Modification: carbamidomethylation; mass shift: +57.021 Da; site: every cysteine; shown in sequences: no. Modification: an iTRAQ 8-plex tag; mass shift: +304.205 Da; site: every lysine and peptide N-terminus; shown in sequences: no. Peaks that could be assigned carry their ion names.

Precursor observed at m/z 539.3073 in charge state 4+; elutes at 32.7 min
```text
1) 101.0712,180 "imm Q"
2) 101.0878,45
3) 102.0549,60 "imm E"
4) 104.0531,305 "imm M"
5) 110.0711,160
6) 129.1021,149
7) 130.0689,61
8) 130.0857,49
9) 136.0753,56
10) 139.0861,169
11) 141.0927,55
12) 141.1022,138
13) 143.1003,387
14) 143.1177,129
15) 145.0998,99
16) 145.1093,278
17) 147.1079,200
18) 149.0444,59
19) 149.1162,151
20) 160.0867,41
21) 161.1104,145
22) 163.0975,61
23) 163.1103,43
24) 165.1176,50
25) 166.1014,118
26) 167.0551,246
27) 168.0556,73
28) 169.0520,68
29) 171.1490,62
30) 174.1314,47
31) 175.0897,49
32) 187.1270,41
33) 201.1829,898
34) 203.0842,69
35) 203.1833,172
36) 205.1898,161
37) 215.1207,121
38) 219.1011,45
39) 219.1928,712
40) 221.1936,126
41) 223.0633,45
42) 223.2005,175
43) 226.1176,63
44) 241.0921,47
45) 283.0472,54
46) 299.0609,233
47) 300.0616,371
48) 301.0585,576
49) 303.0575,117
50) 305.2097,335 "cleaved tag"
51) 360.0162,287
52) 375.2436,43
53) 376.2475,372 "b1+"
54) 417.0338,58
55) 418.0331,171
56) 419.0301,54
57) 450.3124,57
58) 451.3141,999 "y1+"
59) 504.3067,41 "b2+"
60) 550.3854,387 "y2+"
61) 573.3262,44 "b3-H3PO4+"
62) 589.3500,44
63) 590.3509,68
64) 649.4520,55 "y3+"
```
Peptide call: AQS(ph)KEAMAVVK
Certainty: very strong, 99%
Competing matches: n/a
Modifications: phosphorylation on S3 | Formula: C70[13C]21H161N23[15N]3O28PS | Calculated monoisotopic mass: 2153.2048 Da | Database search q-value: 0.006 | Protein: Caldesmon-related protein (Crtp, Q9U484) | Location: 86-96 | Measured neutral mass: 2153.200 Da | Order taken from the database: S3-A8

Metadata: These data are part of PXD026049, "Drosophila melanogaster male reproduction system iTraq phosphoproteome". The sample comes from Drosophila melanogaster. The sample: material: male reproductive system (testis, accessory gland, ejaculatory duct, ejaculatory bulb); extract: TiO2 phosphopeptide enrichment; mixed conditions: Wolbachia wMel-infected and uninfected males, 3 replicates each. enzyme=trypsin. Which instrument and fragmentation? Q Exactive HF and HCD.